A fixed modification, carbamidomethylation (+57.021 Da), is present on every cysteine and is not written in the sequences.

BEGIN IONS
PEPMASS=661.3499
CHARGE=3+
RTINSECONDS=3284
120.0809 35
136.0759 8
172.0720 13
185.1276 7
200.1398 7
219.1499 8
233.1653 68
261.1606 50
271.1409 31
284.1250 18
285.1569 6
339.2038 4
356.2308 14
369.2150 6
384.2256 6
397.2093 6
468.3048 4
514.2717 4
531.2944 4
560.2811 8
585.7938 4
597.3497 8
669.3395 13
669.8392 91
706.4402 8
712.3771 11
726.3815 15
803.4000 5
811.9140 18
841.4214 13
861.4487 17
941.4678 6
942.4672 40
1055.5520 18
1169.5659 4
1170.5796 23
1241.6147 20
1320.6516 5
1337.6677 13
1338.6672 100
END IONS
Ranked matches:
1. LFVGNLPADITEDEFK[Label:13C(6)15N(2)]R[Label:13C(6)15N(4)], 99%
Modified residues: a heavy SILAC label on K16 and a heavy SILAC label on R17
Formula: C77[13C]12H138N16[15N]6O28
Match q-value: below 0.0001
Source protein: Splicing factor, proline- and glutamine-rich (SFPQ, P23246)
Species: Homo sapiens
Peak labels:
120.0809: Imm-F
172.0720: GN internal
185.1276: y1
233.1653: a2
261.1606: b2
271.1409: VGN internal
284.1250: PAD internal
285.1569: GNL internal
384.2256: VGNL internal
397.2093: LPAD internal
468.3048: y3
514.2717: b5-NH3
531.2944: b5
585.7938: y9^2
597.3497: y4
669.8392: y11^2
712.3771: y5
726.3815: y12^2
803.4000: y14-NH3^2
811.9140: y14^2
841.4214: y6
861.4487: y15^2
942.4672: y7
1055.5520: y8
1170.5796: y9
1241.6147: y10
1320.6516: y11-H2O
1338.6672: y11

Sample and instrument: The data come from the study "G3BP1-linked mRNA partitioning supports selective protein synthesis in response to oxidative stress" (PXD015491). Sample species: Homo sapiens. The study asks how the stress granule nucleator G3BP1 partitions mRNAs and proteins under arsenite-induced oxidative stress in prostate cancer PC-3 cells. For proteomics, APEX proximity labelling compared heavy SILAC cells expressing APEX-G3BP1 with light SILAC cells expressing empty APEX vector, with or without arsenite. Biotinylated proteins were pulled down with streptavidin and the light and heavy samples were mixed per run. The protease here was trypsin. Spectra were acquired by HCD fragmentation; the instrument was Orbitrap Fusion Lumos.